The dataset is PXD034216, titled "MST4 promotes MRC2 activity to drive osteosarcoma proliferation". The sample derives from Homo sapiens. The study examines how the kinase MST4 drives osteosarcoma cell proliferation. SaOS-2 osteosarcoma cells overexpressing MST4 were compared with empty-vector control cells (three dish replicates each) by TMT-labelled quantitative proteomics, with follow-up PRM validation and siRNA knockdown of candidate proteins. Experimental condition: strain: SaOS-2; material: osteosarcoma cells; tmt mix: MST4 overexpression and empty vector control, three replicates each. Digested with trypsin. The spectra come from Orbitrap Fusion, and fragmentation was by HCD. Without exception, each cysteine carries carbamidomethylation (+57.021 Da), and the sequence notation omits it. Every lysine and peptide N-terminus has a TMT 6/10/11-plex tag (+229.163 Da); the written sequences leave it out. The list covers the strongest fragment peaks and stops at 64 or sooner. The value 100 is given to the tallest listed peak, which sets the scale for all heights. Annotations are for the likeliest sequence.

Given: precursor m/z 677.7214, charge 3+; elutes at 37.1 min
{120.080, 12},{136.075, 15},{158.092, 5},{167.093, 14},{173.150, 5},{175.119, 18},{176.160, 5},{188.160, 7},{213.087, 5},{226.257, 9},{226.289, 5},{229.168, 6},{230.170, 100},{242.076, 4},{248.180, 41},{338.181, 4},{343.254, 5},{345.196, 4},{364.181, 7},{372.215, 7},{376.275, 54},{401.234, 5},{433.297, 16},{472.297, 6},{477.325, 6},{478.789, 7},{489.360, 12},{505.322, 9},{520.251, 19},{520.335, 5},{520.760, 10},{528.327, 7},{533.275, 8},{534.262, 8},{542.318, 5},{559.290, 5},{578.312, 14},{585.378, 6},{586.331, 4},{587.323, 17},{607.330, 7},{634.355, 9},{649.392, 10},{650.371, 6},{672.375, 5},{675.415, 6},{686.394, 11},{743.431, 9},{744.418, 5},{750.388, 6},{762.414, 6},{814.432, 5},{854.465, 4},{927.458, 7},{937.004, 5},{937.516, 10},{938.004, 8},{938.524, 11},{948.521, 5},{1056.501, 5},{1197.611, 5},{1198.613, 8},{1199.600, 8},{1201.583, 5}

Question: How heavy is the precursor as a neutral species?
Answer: Result 2030.142 Da; calc: (m/z − 1.00728) × 3.

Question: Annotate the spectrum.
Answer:
376.275  y1 +K
505.322  y2 +E
634.355  y3 +E
762.414  y4 +Q
948.521  y6 +SV
472.297  b2 +EL
743.431  b4 +RD
372.215  b4^2
542.318  b7^2 +QIV
744.418  y4-18
854.465  b5-17
230.170  intact tag

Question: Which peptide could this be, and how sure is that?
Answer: ELRDQIVSVQEEK 95%

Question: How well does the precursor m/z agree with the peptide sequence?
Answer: The expected m/z is 677.7211, making the error +0.5 ppm.

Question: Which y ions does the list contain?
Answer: y1, y2, y3, y4 and y6.

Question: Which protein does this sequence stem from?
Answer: Shootin-1 (SHTN1, A0MZ66), residues 146 to 158.

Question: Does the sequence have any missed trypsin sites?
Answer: 1 found, after R3.